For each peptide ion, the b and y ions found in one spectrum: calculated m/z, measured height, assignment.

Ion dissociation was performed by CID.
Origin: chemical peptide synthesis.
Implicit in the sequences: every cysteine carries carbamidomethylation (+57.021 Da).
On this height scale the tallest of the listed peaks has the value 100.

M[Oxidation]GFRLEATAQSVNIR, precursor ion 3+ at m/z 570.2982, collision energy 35
BEGIN PEAKS
175.12	6.3 [y1]
205.06	0.7 [b2]
251.16	1.8 [y4²⁺]
288.20	9.5 [y2]
294.68	1.7 [y5²⁺]
311.16	2.4 [b5²⁺]
352.13	4.5 [b3]
358.71	11.5 [y6²⁺]
375.68	7.4 [b6²⁺]
394.22	10.6 [y7²⁺]
402.25	31.5 [y3]
411.20	14.1 [b7²⁺]
444.75	9.6 [y8²⁺]
461.73	32.4 [b8²⁺]
480.27	15.1 [y9²⁺]
497.24	75.4 [b9²⁺]
501.31	48.1 [y4]
508.23	14.9 [b4]
544.79	9.8 [y10²⁺]
561.27	48.3 [b10²⁺]
588.35	83.8 [y5]
601.33	3.4 [y11²⁺]
604.79	34.6 [b11²⁺]
621.32	5.1 [b5]
654.32	8.4 [b12²⁺]
679.38	2.8 [y12²⁺]
711.35	19.3 [b13²⁺]
716.40	100.0 [y6]
750.36	11.2 [b6]
767.89	13.2 [b14²⁺]
781.43	5.7 [y14²⁺]
787.44	11.0 [y7]
821.40	17.3 [b7]
888.49	4.8 [y8]
922.45	18.2 [b8]
959.53	2.1 [y9]
993.48	14.0 [b9]
1088.57	0.2 [y10]
1121.54	1.7 [b10]
1307.64	0.1 [b12]
END PEAKS

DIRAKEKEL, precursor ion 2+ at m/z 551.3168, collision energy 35
BEGIN PEAKS
229.12	0.1 [b2]
261.14	0.7 [y2]
357.20	0.4 [b6²⁺]
359.21	0.1 [y6²⁺]
385.22	1.6 [b3]
389.24	4.0 [y3]
421.25	16.5 [b7²⁺]
437.26	7.2 [y7²⁺]
456.26	0.8 [b4]
485.77	18.9 [b8²⁺]
493.80	100.0 [y8²⁺]
518.28	1.8 [y4]
584.35	5.2 [b5]
646.38	0.3 [y5]
713.39	4.8 [b6]
717.41	1.7 [y6]
841.49	7.5 [b7]
873.52	0.7 [y7]
970.53	0.1 [b8]
END PEAKS

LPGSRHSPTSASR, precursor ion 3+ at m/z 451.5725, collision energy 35
BEGIN PEAKS
167.10	0.4 [y3²⁺]
175.12	1.5 [y1]
211.14	6.6 [b2]
256.15	0.7 [b5²⁺]
261.14	0.9 [y5²⁺]
262.15	1.5 [y2]
268.17	1.6 [b3]
309.66	28.9 [y6²⁺]
324.68	3.5 [b6²⁺]
333.19	2.8 [y3]
353.18	7.9 [y7²⁺]
355.20	1.8 [b4]
368.20	27.8 [b7²⁺]
416.72	4.5 [b8²⁺]
420.22	10.9 [y4]
467.25	2.8 [b9²⁺]
499.76	2.6 [y9²⁺]
510.76	2.1 [b10²⁺]
511.30	2.6 [b5]
521.27	6.8 [y5]
543.28	3.8 [y10²⁺]
571.79	95.8 [y11²⁺]
589.80	3.4 [b12²⁺]
618.32	24.9 [y6]
620.31	100.0 [y12²⁺]
648.36	5.4 [b6]
705.35	3.1 [y7]
735.39	9.3 [b7]
842.41	0.6 [y8]
998.51	0.1 [y9]
END PEAKS

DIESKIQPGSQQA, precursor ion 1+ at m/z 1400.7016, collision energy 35
BEGIN PEAKS
433.20	0.4 [y4]
445.19	2.7 [b4]
490.23	0.9 [y5]
573.29	5.4 [b5]
587.28	100.0 [y6]
686.37	19.2 [b6]
715.34	25.5 [y7]
814.43	72.2 [b7]
828.42	7.5 [y8]
911.48	3.3 [b8]
956.52	10.5 [y9]
968.50	6.4 [b9]
1043.55	47.9 [y10]
1055.54	13.6 [b10]
1172.59	12.3 [y11]
1183.60	27.4 [b11]
1285.67	37.6 [y12]
1311.65	34.6 [b12]
END PEAKS

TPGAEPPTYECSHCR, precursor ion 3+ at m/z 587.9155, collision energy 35
BEGIN PEAKS
168.08	0.1 [y2²⁺]
175.12	0.5 [y1]
199.11	5.3 [b2]
236.61	1.2 [y3²⁺]
256.13	2.6 [b3]
280.12	1.0 [y4²⁺]
327.17	5.8 [b4]
335.15	4.4 [y2]
360.14	4.6 [y5²⁺]
424.66	3.7 [y6²⁺]
456.21	12.6 [b5]
472.21	5.4 [y3]
506.19	4.5 [y7²⁺]
553.26	3.5 [b6]
559.24	6.8 [y4]
605.24	4.8 [y9²⁺]
650.31	1.3 [b7]
653.77	100.0 [y10²⁺]
714.30	2.9 [b13²⁺]
718.29	17.7 [y11²⁺]
719.27	11.7 [y5]
751.36	4.2 [b8]
753.81	10.7 [y12²⁺]
782.32	79.3 [y13²⁺]
794.31	1.6 [b14²⁺]
830.85	7.8 [y14²⁺]
848.31	5.6 [y6]
914.43	5.1 [b9]
1011.38	3.1 [y7]
1043.47	1.6 [b10]
1112.42	1.1 [y8]
1203.50	0.3 [b11]
1209.48	1.6 [y9]
1290.53	0.3 [b12]
1306.53	1.2 [y10]
END PEAKS

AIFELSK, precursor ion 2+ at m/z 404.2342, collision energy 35
BEGIN PEAKS
147.11	0.1 [y1]
238.64	0.1 [y4²⁺]
312.17	0.2 [y5²⁺]
332.20	0.2 [b3]
368.72	6.2 [y6²⁺]
461.24	4.0 [b4]
574.32	5.5 [b5]
623.34	100.0 [y5]
661.36	4.2 [b6]
736.42	3.8 [y6]
END PEAKS

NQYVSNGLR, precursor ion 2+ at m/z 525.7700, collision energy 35
BEGIN PEAKS
175.12	2.8 [y1]
230.14	0.1 [y4²⁺]
243.11	33.3 [b2]
273.65	0.1 [y5²⁺]
288.20	1.7 [y2]
323.19	0.3 [y6²⁺]
345.22	5.3 [y3]
404.72	1.1 [y7²⁺]
406.17	29.3 [b3]
459.27	11.1 [y4]
468.75	5.7 [y8²⁺]
505.24	20.1 [b4]
546.30	40.5 [y5]
592.27	4.3 [b5]
645.37	43.2 [y6]
706.32	1.7 [b6]
763.34	0.7 [b7]
808.43	100.0 [y7]
876.42	1.9 [b8]
936.49	0.2 [y8]
END PEAKS

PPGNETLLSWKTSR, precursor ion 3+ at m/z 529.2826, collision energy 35
BEGIN PEAKS
175.12	2.1 [y1]
195.11	2.6 [b2]
246.15	4.8 [y4²⁺]
262.15	3.9 [y2]
339.19	7.0 [y5²⁺]
363.20	32.4 [y3]
366.18	1.4 [b4]
382.71	12.5 [y6²⁺]
439.25	8.3 [y7²⁺]
491.29	29.4 [y4]
495.22	5.7 [b5]
546.31	5.3 [y9²⁺]
596.27	6.7 [b6]
610.84	1.1 [y10²⁺]
612.32	0.8 [b11²⁺]
662.85	4.8 [b12²⁺]
667.86	5.6 [y11²⁺]
677.37	14.3 [y5]
696.37	26.2 [y12²⁺]
706.36	1.6 [b13²⁺]
709.35	21.8 [b7]
744.89	100.0 [y13²⁺]
764.40	25.3 [y6]
822.44	13.6 [b8]
877.49	6.4 [y7]
909.47	7.2 [b9]
990.57	1.7 [y8]
1091.62	0.8 [y9]
1095.55	4.0 [b10]
END PEAKS

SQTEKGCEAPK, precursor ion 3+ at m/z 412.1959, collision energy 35
BEGIN PEAKS
147.11	1.1 [y1]
158.10	0.2 [y3²⁺]
216.10	19.9 [b2]
244.17	1.4 [y2]
315.20	1.3 [y3]
316.16	1.2 [b6²⁺]
317.15	1.5 [b3]
331.15	1.3 [y6²⁺]
395.20	10.4 [y7²⁺]
396.17	4.1 [b7²⁺]
444.25	1.9 [y4]
446.19	2.2 [b4]
459.72	6.9 [y8²⁺]
460.69	4.1 [b8²⁺]
496.21	4.3 [b9²⁺]
510.24	100.0 [y9²⁺]
544.74	5.9 [b10²⁺]
574.27	1.9 [y10²⁺]
574.28	1.9 [b5]
604.28	0.4 [y5]
631.30	0.2 [b6]
661.30	1.1 [y6]
789.39	0.2 [y7]
920.38	0.1 [b8]
991.41	0.3 [b9]
END PEAKS

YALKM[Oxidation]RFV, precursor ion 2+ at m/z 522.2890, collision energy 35
BEGIN PEAKS
235.11	34.2 [b2]
265.15	2.8 [y2]
312.16	0.1 [b5²⁺]
348.19	21.1 [b3]
348.70	21.1 [y5²⁺]
390.22	12.8 [b6²⁺]
405.24	100.0 [y6²⁺]
421.26	12.1 [y3]
440.76	58.3 [y7²⁺]
463.75	32.4 [b7²⁺]
476.29	10.0 [b4]
568.29	56.2 [y4]
623.32	2.8 [b5]
696.39	41.2 [y5]
779.42	2.9 [b6]
809.47	26.6 [y6]
880.51	2.1 [y7]
926.49	0.4 [b7]
END PEAKS